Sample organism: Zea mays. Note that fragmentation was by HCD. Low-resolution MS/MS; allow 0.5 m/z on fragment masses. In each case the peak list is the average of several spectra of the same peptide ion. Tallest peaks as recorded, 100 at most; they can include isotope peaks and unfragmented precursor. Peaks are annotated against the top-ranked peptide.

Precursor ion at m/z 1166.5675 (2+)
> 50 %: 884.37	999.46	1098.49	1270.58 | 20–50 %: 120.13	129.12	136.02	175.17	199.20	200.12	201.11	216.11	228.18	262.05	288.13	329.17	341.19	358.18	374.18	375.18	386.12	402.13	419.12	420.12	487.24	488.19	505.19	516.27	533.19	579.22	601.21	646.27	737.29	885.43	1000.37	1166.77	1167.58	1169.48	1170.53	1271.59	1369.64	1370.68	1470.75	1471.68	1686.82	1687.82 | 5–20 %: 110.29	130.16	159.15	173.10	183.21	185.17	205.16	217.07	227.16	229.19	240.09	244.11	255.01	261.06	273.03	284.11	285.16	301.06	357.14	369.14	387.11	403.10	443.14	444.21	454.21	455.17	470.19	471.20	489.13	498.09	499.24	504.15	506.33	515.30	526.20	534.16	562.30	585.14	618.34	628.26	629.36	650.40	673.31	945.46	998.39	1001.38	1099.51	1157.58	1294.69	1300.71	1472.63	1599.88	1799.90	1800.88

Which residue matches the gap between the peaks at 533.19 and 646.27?
A difference of 113.08 is observed; it matches leucine or isoleucine (L/I), residue mass 113.08.

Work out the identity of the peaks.
y1+ at 175.17; b2+ at 205.16; b3-H2O+ at 288.13; b4-H2O+ at 402.13; y3+ at 419.12; b5-H2O+ at 515.30; b5-NH3+ at 516.27; b5+ at 533.19; b5+ isotope at 534.16; y4+ at 579.22; a6+ at 618.34; b6-H2O+ at 628.26; b6-NH3+ at 629.36; b6+ at 646.27; y5+ at 650.40; y6+ at 737.29; y7+ at 884.37; y7+ isotope at 885.43; b9-H2O+ at 945.46; y8+ at 999.46; y8+ isotope at 1000.37; y9+ at 1098.49; y9+ isotope at 1099.51; precursor-H2O++ at 1157.58; y10+ at 1169.48; y10+ isotope at 1170.53; y11+ at 1270.58; y11+ isotope at 1271.59; y12+ at 1369.64; y12+ isotope at 1370.68; y13+ at 1470.75; y13+ isotope at 1471.68; y15+ at 1686.82; y15+ isotope at 1687.82; y16+ at 1799.90; y16+ isotope at 1800.88

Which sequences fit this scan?
FGTNILSETVTAVDFSAC(cam)PFR
Confidence: firm, 99%
Competing matches: none found

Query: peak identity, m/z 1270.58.
Ion: y11+. m/z: 1270.58. Corresponds to the last 11 residues (TAVDFSACPFR), charge 1+.

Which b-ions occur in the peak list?
b2, b5 and b6.

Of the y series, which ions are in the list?
y1, y3, y4, y5, y6, y7, y8, y9, y10, y11, y12, y13, y15 and y16.